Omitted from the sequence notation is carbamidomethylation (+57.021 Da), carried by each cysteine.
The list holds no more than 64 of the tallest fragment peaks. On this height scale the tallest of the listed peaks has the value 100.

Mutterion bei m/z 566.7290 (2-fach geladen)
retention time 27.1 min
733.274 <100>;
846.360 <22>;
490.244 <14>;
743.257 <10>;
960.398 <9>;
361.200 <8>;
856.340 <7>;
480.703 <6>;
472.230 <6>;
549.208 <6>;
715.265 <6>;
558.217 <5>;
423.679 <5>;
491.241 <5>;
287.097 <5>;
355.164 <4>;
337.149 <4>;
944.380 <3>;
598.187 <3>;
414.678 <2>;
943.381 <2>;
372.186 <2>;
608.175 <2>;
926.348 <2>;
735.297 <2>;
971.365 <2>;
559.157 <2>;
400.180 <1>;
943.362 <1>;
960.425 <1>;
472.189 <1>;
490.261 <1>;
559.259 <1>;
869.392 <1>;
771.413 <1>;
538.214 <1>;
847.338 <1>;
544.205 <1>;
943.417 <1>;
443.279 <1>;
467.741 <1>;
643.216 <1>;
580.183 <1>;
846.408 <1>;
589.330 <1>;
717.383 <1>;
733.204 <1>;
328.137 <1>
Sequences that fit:
1) GDNIY[Phospho]EWR - very high
PTMs: phosphorylation on Y5 | Molecular formula: C47H66N13O18P | Calculated monoisotopic mass: 1131.4386 Da | Mass error: +4.2 ppm | Bonds covered: 6 of 7 | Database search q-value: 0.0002 | Stretches of unproven order: W7-R8
Peak assignments: 733.274: y4, 846.360: y5, 490.244: y3, 960.398: y6, 361.200: y2, 480.703: y6 2+, 472.230: y3-H2O, 715.265: y4-H2O, 558.217: p-NH3 2+, 423.679: y5 2+, 287.097: b3, 414.678: y5-H2O 2+, 372.186: a4, 559.157: int. Y[Phospho]EW, 400.180: b4, 943.362: y6-NH3, 472.189: y6-NH3 2+, 538.214: y7 2+, 643.216: b5

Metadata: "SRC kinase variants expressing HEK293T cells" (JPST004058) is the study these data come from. Source organism: Homo sapiens. Experimental condition: strain: HEK293T; material: cell lysate; extract: TiO2 phosphopeptide enrichment. The proteins had been digested by trypsin.